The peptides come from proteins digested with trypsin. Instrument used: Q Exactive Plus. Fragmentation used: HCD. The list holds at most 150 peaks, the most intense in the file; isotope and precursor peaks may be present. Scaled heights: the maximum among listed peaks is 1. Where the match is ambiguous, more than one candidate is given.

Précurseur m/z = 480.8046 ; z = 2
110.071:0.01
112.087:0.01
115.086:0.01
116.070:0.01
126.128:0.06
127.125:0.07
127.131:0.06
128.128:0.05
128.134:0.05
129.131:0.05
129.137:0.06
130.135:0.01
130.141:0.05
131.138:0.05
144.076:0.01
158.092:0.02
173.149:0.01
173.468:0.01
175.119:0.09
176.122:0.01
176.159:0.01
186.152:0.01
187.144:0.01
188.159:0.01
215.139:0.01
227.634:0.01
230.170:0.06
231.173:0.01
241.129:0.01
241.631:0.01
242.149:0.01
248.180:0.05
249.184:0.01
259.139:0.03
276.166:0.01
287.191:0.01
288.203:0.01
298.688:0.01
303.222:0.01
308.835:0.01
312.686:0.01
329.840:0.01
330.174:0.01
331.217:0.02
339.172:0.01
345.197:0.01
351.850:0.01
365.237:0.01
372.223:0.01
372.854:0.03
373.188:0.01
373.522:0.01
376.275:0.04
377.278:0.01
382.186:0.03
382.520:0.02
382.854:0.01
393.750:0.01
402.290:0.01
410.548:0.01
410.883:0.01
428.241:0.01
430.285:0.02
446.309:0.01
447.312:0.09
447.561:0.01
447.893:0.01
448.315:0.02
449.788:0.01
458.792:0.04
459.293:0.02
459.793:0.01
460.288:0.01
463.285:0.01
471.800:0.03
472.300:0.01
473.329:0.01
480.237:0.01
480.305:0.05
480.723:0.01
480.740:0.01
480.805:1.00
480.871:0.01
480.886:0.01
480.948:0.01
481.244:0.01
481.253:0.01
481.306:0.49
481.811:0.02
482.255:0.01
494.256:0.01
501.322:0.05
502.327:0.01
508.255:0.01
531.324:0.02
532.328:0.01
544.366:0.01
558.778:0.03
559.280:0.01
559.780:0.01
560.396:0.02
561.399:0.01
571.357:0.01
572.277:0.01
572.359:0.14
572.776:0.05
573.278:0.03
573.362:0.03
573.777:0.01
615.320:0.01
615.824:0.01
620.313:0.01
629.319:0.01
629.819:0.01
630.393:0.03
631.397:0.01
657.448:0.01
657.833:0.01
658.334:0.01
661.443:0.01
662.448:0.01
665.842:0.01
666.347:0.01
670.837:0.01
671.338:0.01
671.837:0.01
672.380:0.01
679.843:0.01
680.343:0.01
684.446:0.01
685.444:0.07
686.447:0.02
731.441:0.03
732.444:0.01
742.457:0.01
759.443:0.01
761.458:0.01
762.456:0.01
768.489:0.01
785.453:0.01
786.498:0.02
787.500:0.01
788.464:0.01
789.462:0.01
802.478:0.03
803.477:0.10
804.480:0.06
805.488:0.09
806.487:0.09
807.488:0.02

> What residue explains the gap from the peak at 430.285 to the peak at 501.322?
That is a gap of 71.037, so it matches alanine (A) (residue mass 71.037).

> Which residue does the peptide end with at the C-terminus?
Arginine, i.e. R.

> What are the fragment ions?
y1 +R 175.12
y2 +T 276.17
y4 +AL 460.29
y5 +A 531.32
y6 +V 630.39
b1 +[TMT6plex]-T 331.22
b2 +V 430.29
b3 +A 501.32
b4 +A 572.36
b5 +L 685.44
b6 +T 786.50
y1-NH3 158.09
y2-NH3 259.14
y3-NH3 372.22
a1 303.22
a2 402.29
a3 473.33
a4 544.37
a5 657.45
precursor-H2O 2+ 471.80
precursor 2+ 480.81
int(VAA) 242.15
immonium R-NH3 112.09
cleaved tag 230.17
reporter 126.13
reporter 127.13
reporter 127.13
reporter 128.13
reporter 128.13
reporter 129.13
reporter 129.14
reporter 130.14
reporter 130.14
reporter 131.14
y1 isotope 176.12
cleaved tag isotope 231.17
precursor-H2O 2+ isotope 472.30
b3 isotope 502.33
y5 isotope 532.33
b4 isotope 573.36
y6 isotope 631.40
b5 isotope 686.45
b6 isotope 787.50

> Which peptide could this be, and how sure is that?
1. [TMT6plex]-TVAALTR | confident, 98%